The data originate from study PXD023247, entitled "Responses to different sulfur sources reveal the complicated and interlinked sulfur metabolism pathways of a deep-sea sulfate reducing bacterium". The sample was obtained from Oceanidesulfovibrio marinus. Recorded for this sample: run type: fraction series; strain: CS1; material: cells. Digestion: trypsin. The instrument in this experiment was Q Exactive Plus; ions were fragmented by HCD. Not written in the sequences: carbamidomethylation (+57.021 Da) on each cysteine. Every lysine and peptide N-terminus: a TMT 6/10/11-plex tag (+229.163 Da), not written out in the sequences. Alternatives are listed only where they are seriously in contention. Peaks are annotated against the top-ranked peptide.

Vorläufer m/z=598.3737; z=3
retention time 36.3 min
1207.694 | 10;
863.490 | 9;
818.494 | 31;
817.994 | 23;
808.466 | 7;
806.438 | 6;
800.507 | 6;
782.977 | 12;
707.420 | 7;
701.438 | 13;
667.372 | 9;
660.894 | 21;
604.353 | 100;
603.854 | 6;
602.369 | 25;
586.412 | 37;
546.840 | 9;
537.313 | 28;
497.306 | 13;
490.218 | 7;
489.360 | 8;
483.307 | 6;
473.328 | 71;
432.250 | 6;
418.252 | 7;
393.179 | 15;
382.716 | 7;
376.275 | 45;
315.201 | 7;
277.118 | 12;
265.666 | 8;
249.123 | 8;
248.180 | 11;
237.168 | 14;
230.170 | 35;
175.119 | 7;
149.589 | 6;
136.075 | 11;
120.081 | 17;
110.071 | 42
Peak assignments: 376.28 (y1+); 473.33 (y2+); 237.17 (y2++); 586.41 (y3+); 701.44 (y4+); 800.51 (y5+); 265.67 (b3++); 497.31 (b8++); 546.84 (b9++); 1207.69 (b10+); 604.35 (b10++); 660.89 (b11++); 667.37 (b5-NH3+); 382.72 (b6-NH3++); 863.49 (b7-NH3+); 432.25 (b7-NH3++); 230.17 (cleaved tag)
Peptide candidates:
1. SGRPGPVLVDLPK - secure, 99%
Modified residues: only the fixed ones; Molecular formula: C76[13C]8H143N19[15N]2O21; Precursor mass error: +0.9 ppm; Intensity explained: 57%; Organism: Oceanidesulfovibrio marinus; Precursor neutral mass: 1792.099 Da; Order not fixed by the main ion series: S1-R3, P4-L8